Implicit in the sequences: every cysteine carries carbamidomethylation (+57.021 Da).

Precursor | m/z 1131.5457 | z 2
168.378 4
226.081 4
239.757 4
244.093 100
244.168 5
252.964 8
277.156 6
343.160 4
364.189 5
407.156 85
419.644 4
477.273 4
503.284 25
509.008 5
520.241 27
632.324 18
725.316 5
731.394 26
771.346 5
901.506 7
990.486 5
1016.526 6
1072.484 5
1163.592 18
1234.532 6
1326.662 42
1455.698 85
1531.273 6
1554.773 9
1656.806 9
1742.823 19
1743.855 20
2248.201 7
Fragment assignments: y4 (503.28) | y5 +E (632.32) | y6 +V (731.39) | y8 +AV (901.51) | y9 +D (1016.53) | y10 +F (1163.59) | y11 +Y (1326.66) | y12 +E (1455.70) | y13 +V (1554.77) | b2 +DQ (244.09) | b3 +Y (407.16) | b4 +L (520.24) | b2-H2O (226.08) | int. YL (277.16) | int. VEN (343.16) | int. YLS (364.19)
Suggested sequence: DQYLSTVEYFDAVVENLEK
Confidence in the match: secure
Competing matches: none in contention
Mods: none | Calculated monoisotopic mass: 2261.0740 Da | Bonds covered: 12 of 18 | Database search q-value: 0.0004 | From protein: Isocitrate dehydrogenase [NADP] (NEMVEDRAFT_v1g205753, A7S2F7) | Residues: 371-389 | Precursor neutral mass: 2261.077 Da

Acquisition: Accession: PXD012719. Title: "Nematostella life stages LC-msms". The biological material was derived from Nematostella vectensis. Peptides were generated by digestion with trypsin. Instrument = Q Exactive. Peaks come from MaxQuant's processed lists, in which most multiply charged fragments are given as 1+.